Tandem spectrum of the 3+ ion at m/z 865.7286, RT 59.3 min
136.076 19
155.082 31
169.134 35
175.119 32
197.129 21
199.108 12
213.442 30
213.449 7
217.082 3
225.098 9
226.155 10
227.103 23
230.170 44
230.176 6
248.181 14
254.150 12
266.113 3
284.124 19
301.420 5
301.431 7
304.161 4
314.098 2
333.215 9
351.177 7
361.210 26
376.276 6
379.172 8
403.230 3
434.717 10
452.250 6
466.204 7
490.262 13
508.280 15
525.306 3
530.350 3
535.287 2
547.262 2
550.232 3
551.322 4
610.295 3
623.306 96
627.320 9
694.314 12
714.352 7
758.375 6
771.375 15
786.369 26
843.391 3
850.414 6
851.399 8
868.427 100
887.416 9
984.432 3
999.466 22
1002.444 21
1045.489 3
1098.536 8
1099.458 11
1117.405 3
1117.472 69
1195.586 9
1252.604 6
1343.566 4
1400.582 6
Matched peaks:
mz,ion
175.119,y1 +R
304.161,y2 +E
403.230,y3 +V
490.262,y4 +S
627.320,y5 +H
714.352,y6 +S
771.375,y7 +G
868.427,y8 +P
434.717,y8++
999.466,y9 +M
1098.536,y10 +V
1195.586,y11 +P
1252.604,y12 +G
361.210,b1 +[+229.1629]-M
508.280,b2 +F
623.306,b3 +D
786.369,b4 +Y
887.416,b5 +T
1002.444,b6 +D
1117.472,b7 +D
1343.566,b9 +PE
1400.582,b10 +G
610.295,y5-NH3
850.414,y8-H2O
851.399,y8-NH3
984.432,b6-H2O
1099.458,b7-H2O
333.215,a1
758.375,a4
155.082,GP internal
169.134,PV-CO internal
197.129,PV internal
199.108,PE-CO internal
217.082,TD internal
225.098,SH internal
227.103,PE internal
254.150,GPV internal
266.113,PEG-H2O internal
284.124,PEG internal
379.172,PGSH internal
466.204,PGSHS internal
136.076,immonium Y
230.170,whole tag
Top candidate: [+229.1629]-MFDYTDDPEGPVMPGSHSVER
Chance of being right: 99%
Alternative assignments: none in contention
Modifications: a TMT 6/10/11-plex tag on the N-terminus
Elemental formula: C109[13C]4H168N27[15N]O38S2
Precursor error: +0.7 ppm
Share of listed intensity explained: 85%
Bonds covered: 19 of 20
From protein: Nuclear cap-binding protein subunit 1 (Ncbp1, Q3UYV9)
Position in protein: 291-311
Protein's organism: Mus musculus
Measured neutral mass: 2594.164 Da

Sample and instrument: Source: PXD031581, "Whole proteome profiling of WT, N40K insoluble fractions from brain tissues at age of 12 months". In terms of species, the sample is from Mus musculus. Sample details: run type: fraction series; material: hippocampus; time: 12 months of age; extract: RIPA-insoluble fraction (8 M urea, 2% SDS); tmt mix: wild type and N40K transgenic; fraction: 33. Protease: trypsin. MS instrument: Q Exactive HF | fragmentation: HCD.